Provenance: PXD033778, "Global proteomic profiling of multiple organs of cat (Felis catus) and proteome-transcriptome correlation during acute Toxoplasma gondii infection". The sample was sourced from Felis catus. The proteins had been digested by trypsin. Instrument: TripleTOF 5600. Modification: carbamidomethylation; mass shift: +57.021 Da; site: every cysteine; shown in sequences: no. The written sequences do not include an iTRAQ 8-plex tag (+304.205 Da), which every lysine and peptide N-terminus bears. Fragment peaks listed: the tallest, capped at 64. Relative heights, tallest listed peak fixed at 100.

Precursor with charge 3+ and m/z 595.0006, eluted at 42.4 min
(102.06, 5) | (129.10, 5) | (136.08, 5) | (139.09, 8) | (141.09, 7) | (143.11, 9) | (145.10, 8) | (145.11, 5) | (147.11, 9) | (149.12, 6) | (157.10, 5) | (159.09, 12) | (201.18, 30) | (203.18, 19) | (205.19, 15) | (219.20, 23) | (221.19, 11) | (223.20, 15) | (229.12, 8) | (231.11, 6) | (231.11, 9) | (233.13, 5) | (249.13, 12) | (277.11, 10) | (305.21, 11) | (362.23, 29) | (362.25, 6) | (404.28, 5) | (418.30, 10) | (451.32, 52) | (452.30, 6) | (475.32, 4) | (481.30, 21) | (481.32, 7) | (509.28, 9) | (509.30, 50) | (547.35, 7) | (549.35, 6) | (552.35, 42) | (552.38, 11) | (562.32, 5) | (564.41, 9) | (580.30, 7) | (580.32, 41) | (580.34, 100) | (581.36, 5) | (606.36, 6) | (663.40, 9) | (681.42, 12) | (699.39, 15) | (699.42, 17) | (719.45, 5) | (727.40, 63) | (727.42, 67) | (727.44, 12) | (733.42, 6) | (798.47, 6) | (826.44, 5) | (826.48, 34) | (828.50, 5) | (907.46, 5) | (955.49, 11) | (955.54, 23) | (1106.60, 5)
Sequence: GFAFVEFETK
Confidence: secure, 99%
Chemical formula: C71[13C]14H127N17[15N]2O22 | Error: -0.8 ppm | Matched intensity: 43% | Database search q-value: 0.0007 | Protein's organism: Felis catus | Residues the ladder does not order: E6-F7
Matched peaks:
(102.06, 5) <immonium E> | (129.10, 5) <?> | (136.08, 5) <?> | (139.09, 8) <?> | (141.09, 7) <?> | (143.11, 9) <?> | (145.10, 8) <?> | (145.11, 5) <?> | (147.11, 9) <?> | (149.12, 6) <?> | (157.10, 5) <?> | (159.09, 12) <?> | (201.18, 30) <?> | (203.18, 19) <?> | (205.19, 15) <?> | (219.20, 23) <?> | (221.19, 11) <?> | (223.20, 15) <?> | (229.12, 8) <internal VE> | (231.11, 6) <?> | (231.11, 9) <?> | (233.13, 5) <?> | (249.13, 12) <?> | (277.11, 10) <?> | (305.21, 11) <?> | (362.23, 29) <b1> | (362.25, 6) <?> | (404.28, 5) <?> | (418.30, 10) <?> | (451.32, 52) <y1> | (452.30, 6) <?> | (475.32, 4) <?> | (481.30, 21) <a2> | (481.32, 7) <?> | (509.28, 9) <?> | (509.30, 50) <b2> | (547.35, 7) <?> | (549.35, 6) <?> | (552.35, 42) <y2> | (552.38, 11) <?> | (562.32, 5) <?> | (564.41, 9) <?> | (580.30, 7) <?> | (580.32, 41) <?> | (580.34, 100) <b3> | (581.36, 5) <?> | (606.36, 6) <?> | (663.40, 9) <y3-H2O> | (681.42, 12) <y3> | (699.39, 15) <?> | (699.42, 17) <?> | (719.45, 5) <?> | (727.40, 63) <b4> | (727.42, 67) <?> | (727.44, 12) <?> | (733.42, 6) <?> | (798.47, 6) <?> | (826.44, 5) <?> | (826.48, 34) <b5> | (828.50, 5) <?> | (907.46, 5) <?> | (955.49, 11) <?> | (955.54, 23) <?> | (1106.60, 5) <?>